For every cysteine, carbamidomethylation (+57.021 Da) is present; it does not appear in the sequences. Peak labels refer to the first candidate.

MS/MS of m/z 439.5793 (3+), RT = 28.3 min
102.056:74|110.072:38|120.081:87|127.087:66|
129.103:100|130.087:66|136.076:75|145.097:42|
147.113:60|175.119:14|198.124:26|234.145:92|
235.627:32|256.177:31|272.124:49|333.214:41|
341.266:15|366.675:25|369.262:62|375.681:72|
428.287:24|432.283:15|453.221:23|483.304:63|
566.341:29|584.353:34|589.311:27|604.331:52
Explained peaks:
- y1, 147.113
- y2, 234.145
- y3, 333.214
- y4, 432.283
- y6, 604.331
- b2, 256.177
- b3, 369.262
- b4, 483.304
- b5, 584.353
- y1-H2O, 129.103
- y1-NH3, 130.087
- b5-H2O, 566.341
- a3, 341.266
- internal GDV, 272.124
- immonium E, 102.056
Best hit: RVLNTEGDVVSK - almost certain
Mods: none
Molecular formula: C55H97N17O20
Intensity explained: 59%
From protein: Sulfhydryl oxidase (QSOX1, A0A9L0S1K0)
Protein positions: 225-236
Neutral mass: 1315.716 Da
Residues the ladder does not order: R1-V2, G7-D8

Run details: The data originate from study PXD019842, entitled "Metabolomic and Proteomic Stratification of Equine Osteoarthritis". Sample from Equus caballus. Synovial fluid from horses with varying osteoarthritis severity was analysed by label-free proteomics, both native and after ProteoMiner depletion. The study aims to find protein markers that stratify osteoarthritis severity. Conditions of this sample: material: synovial fluid; extract: ProteoMiner depleted. Protease for the digest: trypsin. Acquisition was done on Q Exactive.